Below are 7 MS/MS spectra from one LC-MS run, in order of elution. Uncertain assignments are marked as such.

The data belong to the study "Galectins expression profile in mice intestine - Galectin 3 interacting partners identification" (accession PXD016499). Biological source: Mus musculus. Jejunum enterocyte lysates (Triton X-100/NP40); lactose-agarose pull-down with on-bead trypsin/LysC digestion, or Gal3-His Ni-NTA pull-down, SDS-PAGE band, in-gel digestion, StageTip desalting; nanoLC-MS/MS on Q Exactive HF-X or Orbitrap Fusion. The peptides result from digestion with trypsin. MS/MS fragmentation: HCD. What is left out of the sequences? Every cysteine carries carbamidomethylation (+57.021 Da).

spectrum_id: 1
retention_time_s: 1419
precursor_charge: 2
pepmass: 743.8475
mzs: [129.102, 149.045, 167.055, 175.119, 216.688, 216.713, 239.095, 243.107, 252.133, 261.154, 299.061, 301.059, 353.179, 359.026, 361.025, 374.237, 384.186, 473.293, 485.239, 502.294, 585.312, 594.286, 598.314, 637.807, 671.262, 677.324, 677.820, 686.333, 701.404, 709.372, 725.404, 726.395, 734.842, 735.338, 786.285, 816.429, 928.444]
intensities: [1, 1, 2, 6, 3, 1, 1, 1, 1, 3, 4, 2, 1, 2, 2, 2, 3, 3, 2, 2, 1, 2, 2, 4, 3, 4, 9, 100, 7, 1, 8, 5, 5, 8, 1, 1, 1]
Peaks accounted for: 175.119 is y1, 473.293 is y4, 701.404 is y6, 816.429 is y7, 594.286 is y10^2, 637.807 is y11^2, 686.333 is y12^2, 671.262 is b6, 786.285 is b7, 585.312 is y5-NH3, 928.444 is y8-NH3, 677.324 is y12-H2O^2, 677.820 is y12-NH3^2, 734.842 is parent-H2O^2, 735.338 is parent-NH3^2, 243.107 is NQ internal
Potential peptides:
  DPSNQEDVEAARR	high, 99%
Modified residues: none | Theoretical neutral mass: 1485.6808 Da | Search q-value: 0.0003 | Protein's organism: Mus musculus | Order not fixed by the main ion series: N4-E6, V8-E9, A10-R12

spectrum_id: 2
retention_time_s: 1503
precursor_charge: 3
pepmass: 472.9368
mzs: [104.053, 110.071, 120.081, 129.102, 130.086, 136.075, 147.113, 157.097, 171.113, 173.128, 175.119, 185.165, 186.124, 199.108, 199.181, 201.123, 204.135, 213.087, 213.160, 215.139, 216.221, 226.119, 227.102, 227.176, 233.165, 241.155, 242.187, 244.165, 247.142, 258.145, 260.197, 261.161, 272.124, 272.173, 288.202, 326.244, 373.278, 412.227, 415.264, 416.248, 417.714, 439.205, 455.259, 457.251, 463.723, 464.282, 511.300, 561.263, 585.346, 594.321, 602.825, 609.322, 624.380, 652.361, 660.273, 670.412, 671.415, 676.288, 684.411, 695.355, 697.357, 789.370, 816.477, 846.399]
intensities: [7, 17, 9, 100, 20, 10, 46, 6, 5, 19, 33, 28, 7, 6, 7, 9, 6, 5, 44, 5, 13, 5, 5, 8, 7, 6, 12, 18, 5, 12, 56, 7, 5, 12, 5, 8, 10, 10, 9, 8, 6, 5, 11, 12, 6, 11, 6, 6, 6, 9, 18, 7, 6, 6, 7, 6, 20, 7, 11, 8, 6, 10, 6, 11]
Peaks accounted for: 147.113 is y1, 244.165 is y2, 697.357 is y6, 417.714 is y7^2, 602.825 is y11^2, 652.361 is y12^2, 213.160 is b2, 129.102 is y1-H2O, 130.086 is y1-NH3, 157.097 is y3-H2O^2, 185.165 is a2, 258.145 is SGI internal, 110.071 is Imm-H
Potential peptides:
  IVSGIIHHTQSPK	high, 99%
Modified residues: none | Theoretical neutral mass: 1415.7885 Da | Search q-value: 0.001 | Protein's organism: Mus musculus | Order not fixed by the main ion series: S3-I6, H8-S11

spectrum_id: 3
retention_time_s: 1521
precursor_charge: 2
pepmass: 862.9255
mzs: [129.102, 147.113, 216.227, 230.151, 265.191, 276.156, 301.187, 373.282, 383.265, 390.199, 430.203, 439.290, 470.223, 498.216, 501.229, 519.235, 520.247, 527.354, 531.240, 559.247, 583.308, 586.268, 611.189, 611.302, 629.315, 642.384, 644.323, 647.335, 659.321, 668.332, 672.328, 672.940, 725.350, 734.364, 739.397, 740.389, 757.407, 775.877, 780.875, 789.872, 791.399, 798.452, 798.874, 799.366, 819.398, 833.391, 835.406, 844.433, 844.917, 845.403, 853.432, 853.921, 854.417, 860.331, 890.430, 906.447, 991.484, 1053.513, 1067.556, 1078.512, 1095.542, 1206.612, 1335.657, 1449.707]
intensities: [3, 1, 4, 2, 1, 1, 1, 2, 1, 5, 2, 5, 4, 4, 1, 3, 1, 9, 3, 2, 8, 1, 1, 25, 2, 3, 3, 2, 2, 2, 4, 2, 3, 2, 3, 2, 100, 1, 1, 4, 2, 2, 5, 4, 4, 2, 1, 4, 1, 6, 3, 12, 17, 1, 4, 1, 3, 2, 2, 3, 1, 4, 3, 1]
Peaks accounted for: 147.113 is y1, 276.156 is y2, 390.199 is y3, 519.235 is y4, 647.335 is y5, 734.364 is y6, 835.406 is y7, 906.447 is y8, 1053.513 is y9, 430.203 is b4, 559.247 is b5, 672.328 is b6, 819.398 is b7, 890.430 is b8, 991.484 is b9, 1078.512 is b10, 1206.612 is b11, 1335.657 is b12, 668.332 is b12^2, 1449.707 is b13, 725.350 is b13^2, 789.872 is b14^2, 129.102 is y1-H2O, 501.229 is y4-H2O, 629.315 is y5-H2O, 531.240 is b10-NH3^2, 659.321 is b12-H2O^2, 780.875 is b14-H2O^2, 791.399 is a7, 853.921 is parent-H2O^2, 854.417 is parent-NH3^2
Potential peptides:
  ASRDEIFATSKENEK	high, 99%
Modified residues: none | Theoretical neutral mass: 1723.8377 Da | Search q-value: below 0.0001 | Protein's organism: Mus musculus | Order not fixed by the main ion series: A1-D4

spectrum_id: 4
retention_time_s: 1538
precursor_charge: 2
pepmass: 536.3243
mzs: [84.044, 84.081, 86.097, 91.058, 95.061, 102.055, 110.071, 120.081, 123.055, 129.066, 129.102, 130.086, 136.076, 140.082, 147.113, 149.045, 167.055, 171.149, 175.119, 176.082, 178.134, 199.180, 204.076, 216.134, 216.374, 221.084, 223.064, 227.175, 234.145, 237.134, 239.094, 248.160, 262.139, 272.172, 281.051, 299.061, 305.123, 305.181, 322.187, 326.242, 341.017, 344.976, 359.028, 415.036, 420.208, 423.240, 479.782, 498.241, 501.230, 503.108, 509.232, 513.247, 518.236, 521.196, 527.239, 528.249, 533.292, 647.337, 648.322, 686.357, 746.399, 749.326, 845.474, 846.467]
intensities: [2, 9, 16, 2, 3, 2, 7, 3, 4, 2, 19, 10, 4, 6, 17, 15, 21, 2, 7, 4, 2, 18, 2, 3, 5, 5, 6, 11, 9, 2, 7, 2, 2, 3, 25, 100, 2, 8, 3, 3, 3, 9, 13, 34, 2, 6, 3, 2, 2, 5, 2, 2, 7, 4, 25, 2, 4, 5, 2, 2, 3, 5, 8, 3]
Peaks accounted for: 147.113 is y1, 262.139 is y2, 647.337 is y5, 746.399 is y6, 845.474 is y7, 423.240 is y7^2, 479.782 is y8^2, 227.175 is b2, 326.242 is b3, 129.102 is y1-H2O, 130.086 is y1-NH3, 501.230 is y4-H2O, 199.180 is a2, 84.044 is Imm-E-H2O, 84.081 is Imm-K-NH3, 86.097 is Imm-L/I, 102.055 is Imm-E
Potential peptides:
  LIVVKQEDK	high, 99%
Modified residues: none | Theoretical neutral mass: 1070.6336 Da | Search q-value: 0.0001 | Protein's organism: Mus musculus | Order not fixed by the main ion series: K5-E7

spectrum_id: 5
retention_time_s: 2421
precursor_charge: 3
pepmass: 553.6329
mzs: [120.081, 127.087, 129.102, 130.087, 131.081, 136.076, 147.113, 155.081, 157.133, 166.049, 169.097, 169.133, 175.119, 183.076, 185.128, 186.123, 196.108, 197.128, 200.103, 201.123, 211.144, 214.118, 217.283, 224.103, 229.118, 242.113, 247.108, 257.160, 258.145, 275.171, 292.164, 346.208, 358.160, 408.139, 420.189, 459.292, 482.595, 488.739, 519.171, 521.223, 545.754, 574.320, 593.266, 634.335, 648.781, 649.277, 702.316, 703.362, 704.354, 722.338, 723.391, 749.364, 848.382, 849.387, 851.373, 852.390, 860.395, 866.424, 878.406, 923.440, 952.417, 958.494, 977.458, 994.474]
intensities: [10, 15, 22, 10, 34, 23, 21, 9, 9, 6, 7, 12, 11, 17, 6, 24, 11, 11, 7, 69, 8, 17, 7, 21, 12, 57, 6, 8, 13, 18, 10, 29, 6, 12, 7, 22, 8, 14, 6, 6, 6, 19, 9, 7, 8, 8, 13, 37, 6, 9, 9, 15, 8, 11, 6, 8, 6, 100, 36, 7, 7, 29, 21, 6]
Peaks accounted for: 175.119 is y1, 958.494 is y8, 723.391 is y12^2, 482.595 is y12^3, 214.118 is b2, 196.108 is b2-H2O, 186.123 is a2, 136.076 is Imm-Y
Potential peptides:
  NVPVYKPQTLDTQR	low, 60%

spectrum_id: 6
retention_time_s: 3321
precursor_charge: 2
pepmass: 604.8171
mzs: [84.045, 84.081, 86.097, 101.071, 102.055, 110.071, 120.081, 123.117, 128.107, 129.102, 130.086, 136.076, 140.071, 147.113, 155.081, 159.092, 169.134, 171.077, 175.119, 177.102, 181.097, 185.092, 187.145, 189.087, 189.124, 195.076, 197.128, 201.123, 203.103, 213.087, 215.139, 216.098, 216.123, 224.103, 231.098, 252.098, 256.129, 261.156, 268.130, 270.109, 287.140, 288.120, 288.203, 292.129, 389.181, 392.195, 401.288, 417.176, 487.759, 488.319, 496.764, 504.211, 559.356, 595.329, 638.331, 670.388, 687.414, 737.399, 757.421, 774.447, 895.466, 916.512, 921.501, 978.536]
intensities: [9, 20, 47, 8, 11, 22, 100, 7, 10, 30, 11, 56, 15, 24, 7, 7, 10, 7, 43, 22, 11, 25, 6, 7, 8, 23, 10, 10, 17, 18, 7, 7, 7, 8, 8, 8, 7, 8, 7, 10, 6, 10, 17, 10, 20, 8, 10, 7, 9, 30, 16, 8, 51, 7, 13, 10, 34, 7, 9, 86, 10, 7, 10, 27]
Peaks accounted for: 175.119 is y1, 288.203 is y2, 401.288 is y3, 488.319 is y4, 559.356 is y5, 687.414 is y6, 774.447 is y7, 978.536 is y9, 231.098 is b2, 288.120 is b3, 670.388 is y6-NH3, 757.421 is y7-NH3, 213.087 is b2-H2O, 270.109 is b3-H2O, 417.176 is b4-H2O, 504.211 is b5-H2O, 102.055 is a1, 203.103 is a2, 201.123 is SL internal, 216.098 is SQ internal, 292.129 is GFS internal, 84.045 is Imm-E-H2O, 86.097 is Imm-L/I, 101.071 is Imm-Q, 120.081 is Imm-F
Potential peptides:
  ETGFSQASLLR	high, 99%
Modified residues: none | Theoretical neutral mass: 1207.6197 Da | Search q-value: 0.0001 | Protein's organism: Mus musculus | Order not fixed by the main ion series: E1-T2

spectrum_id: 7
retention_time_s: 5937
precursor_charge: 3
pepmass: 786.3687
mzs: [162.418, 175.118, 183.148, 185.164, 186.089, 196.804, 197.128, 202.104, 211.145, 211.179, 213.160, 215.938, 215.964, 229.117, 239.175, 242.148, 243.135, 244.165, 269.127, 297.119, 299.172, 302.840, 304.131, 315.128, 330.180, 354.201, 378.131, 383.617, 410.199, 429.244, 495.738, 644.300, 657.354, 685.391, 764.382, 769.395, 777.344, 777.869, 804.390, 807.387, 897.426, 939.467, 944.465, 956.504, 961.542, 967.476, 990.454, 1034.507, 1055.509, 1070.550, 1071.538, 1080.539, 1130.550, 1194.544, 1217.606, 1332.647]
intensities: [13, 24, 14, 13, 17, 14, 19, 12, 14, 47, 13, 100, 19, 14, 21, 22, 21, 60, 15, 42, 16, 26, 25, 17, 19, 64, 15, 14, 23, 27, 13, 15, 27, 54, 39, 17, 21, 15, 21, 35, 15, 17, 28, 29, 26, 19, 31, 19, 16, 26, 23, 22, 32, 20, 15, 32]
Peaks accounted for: 244.165 is y2, 429.244 is y4, 657.354 is y6, 804.390 is y7, 495.738 is y8^2, 315.128 is b3, 297.119 is b3-H2O, 410.199 is b4-H2O, 644.300 is b6-H2O, 299.172 is GQL internal
Potential peptides:
  EGQLYAMELQGFWM[Oxidation]DIGQPK	fairly high, 90%
Modified residues: oxidation on M14 | Theoretical neutral mass: 2356.0868 Da | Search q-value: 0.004 | Protein's organism: Mus musculus | Order not fixed by the main ion series: E1-Q3, L4-F12, D15-I16, G17-Q18, P19-K20